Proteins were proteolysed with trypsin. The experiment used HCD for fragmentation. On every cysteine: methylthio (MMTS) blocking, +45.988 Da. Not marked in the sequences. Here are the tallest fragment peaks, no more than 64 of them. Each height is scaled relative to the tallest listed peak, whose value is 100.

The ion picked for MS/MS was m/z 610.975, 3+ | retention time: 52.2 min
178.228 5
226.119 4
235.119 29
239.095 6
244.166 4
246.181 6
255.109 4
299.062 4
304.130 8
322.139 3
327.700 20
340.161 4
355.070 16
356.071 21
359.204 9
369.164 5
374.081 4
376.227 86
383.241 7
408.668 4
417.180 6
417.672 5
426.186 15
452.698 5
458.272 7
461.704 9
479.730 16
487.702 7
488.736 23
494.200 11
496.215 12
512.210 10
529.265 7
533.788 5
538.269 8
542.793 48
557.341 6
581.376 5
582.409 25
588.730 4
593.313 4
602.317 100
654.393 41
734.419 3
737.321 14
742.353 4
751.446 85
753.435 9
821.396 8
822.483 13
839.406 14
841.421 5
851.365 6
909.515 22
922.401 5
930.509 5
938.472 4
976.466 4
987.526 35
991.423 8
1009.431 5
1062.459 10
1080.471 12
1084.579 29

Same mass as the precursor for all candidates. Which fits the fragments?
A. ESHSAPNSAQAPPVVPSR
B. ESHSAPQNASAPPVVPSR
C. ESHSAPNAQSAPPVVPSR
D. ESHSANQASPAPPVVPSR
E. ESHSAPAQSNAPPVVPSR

Answer: B, ESHSAPQNASAPPVVPSR. The b and y ions that match come to 11 for A, 18 for B, 14 for C, 11 for D and 11 for E.

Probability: 99%
What each peak is:
  226.119 int. PQ
  327.700 y6++
  340.161 int. PQN
  359.204 y3
  369.164 b7++
  376.227 y7++
  417.180 b8-H2O++
  417.672 b8-NH3++
  426.186 b8++
  452.698 b9-H2O++
  458.272 y4
  461.704 b9++
  494.200 b5-H2O
  496.215 b10-H2O++
  512.210 b5
  557.341 y5
  654.393 y6
  734.419 y7-NH3
  737.321 b7
  751.446 y7
  822.483 y8
  851.365 b8
  909.515 y9
  922.401 b9
  991.423 b10-H2O
  1009.431 b10
  1062.459 b11-H2O
  1080.471 b11
Further peaks fit a co-eluting peptide: HPGSFDVVHVK (2+, m/z 611.32): b2 235.119, y2 246.181, y3 383.241, y5 581.376, b8 839.406, y8 930.509, b9 976.466, y9 987.526, y10 1084.579